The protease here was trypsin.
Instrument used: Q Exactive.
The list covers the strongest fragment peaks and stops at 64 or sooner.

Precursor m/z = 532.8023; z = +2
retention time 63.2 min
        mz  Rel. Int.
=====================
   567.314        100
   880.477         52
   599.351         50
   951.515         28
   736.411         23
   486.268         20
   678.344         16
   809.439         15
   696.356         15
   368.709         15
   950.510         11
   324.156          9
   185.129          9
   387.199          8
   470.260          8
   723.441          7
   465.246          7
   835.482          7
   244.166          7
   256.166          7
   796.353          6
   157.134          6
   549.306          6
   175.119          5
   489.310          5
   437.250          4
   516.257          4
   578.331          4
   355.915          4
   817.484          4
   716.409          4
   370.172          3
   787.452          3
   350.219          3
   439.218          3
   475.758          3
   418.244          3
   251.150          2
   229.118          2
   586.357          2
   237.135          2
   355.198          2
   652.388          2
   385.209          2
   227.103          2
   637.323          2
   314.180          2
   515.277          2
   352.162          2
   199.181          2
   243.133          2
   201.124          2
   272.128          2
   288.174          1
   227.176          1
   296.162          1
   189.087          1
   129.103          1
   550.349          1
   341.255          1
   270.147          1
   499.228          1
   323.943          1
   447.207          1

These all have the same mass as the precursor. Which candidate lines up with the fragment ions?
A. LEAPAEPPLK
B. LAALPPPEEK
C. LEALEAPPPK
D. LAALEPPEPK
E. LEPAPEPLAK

Candidate D. Count the b and y ions that match: 2 for A, 6 for B, 3 for C, 9 for D and 3 for E.

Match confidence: 0.99
Assigned peaks:
129.103: y1-H2O
157.134: a2
185.129: b2
227.103: internal EP
243.133: internal LE
244.166: y2
256.166: b3
324.156: internal EPP
355.198: y3-H2O
385.209: internal AALE
470.260: y4
549.306: y5-H2O
567.314: y5
678.344: y6-H2O
696.356: y6
809.439: y7
880.477: y8
951.515: y9